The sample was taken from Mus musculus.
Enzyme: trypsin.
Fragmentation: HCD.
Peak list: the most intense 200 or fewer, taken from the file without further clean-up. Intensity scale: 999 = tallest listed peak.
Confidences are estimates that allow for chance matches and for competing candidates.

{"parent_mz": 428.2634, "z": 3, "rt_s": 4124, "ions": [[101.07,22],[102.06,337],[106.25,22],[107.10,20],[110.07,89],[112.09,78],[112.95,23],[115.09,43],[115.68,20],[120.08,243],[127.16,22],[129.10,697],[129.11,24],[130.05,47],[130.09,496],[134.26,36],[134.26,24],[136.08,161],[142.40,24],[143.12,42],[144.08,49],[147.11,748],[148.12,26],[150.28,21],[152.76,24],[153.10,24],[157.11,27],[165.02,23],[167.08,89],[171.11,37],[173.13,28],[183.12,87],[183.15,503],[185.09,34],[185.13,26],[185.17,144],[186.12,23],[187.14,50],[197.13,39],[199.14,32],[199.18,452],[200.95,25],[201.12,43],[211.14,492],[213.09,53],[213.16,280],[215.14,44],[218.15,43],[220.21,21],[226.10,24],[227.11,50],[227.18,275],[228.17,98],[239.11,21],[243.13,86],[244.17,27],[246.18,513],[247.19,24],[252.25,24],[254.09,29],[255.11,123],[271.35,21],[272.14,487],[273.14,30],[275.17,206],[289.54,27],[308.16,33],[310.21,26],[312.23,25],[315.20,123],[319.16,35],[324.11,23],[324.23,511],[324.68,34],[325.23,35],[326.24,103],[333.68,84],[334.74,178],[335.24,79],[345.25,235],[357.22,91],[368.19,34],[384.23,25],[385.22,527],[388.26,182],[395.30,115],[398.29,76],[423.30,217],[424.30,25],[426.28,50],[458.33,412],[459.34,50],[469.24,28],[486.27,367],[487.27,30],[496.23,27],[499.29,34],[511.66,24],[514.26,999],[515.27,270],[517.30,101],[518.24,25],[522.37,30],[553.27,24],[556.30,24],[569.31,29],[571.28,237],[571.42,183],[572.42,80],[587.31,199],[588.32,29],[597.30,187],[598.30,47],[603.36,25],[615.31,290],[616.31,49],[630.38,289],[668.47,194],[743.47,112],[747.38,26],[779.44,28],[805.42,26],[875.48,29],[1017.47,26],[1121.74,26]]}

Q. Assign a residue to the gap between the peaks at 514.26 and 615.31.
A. For a gap of 101.05, the match is threonine (T), with residue mass 101.05.

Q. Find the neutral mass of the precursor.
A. 1281.768 Da = 3 × (m/z − 1.00728).

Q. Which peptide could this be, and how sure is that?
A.
* RDLETPIIVVK (99%)

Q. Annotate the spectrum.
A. 102.06 (imm. E); 112.09 (imm. R-NH3); 129.10 (y1-H2O); 129.11 (a1); 130.09 (y1-NH3); 147.11 (y1); 148.12 (y1 isotope); 173.13 (y3^2); 183.15 (int PI-CO); 185.17 (int IV-CO); 199.14 (int VV); 199.18 (int II-CO); 211.14 (int PI); 213.16 (int IV); 215.14 (int LE-CO); 227.18 (int II); 228.17 (y2-H2O); 243.13 (int LE); 246.18 (y2); 247.19 (y2 isotope); 255.11 (b2-NH3); 272.14 (b2); 273.14 (b2 isotope); 308.16 (b5^2); 312.23 (int IVV); 324.23 (int PII); 325.23 (int PII isotope); 326.24 (int IIV); 334.74 (y6^2); 335.24 (y6^2 isotope); 345.25 (y3); 357.22 (a3); 368.19 (b3-NH3); 385.22 (b3); 423.30 (int PIIV); 424.30 (int PIIV isotope); 458.33 (y4); 459.34 (y4 isotope); 486.27 (a4); 487.27 (a4 isotope); 514.26 (b4); 515.27 (b4 isotope); 522.37 (int PIIVV); 571.42 (y5); 572.42 (y5 isotope); 587.31 (a5); 588.32 (a5 isotope); 597.30 (b5-H2O); 598.30 (b5-H2O isotope); 615.31 (b5); 616.31 (b5 isotope); 668.47 (y6)

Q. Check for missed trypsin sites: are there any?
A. 1, located after R1.

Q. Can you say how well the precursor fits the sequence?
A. Compared with the calculated m/z (428.2625), the error amounts to +2.1 ppm.

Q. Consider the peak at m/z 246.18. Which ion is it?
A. m/z: 246.18 | Ion: y2 | Description: the last 2 residues (VK), charge 1+

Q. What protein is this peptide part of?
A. Villin-1 (Vil1, Q62468), residues 689 to 699.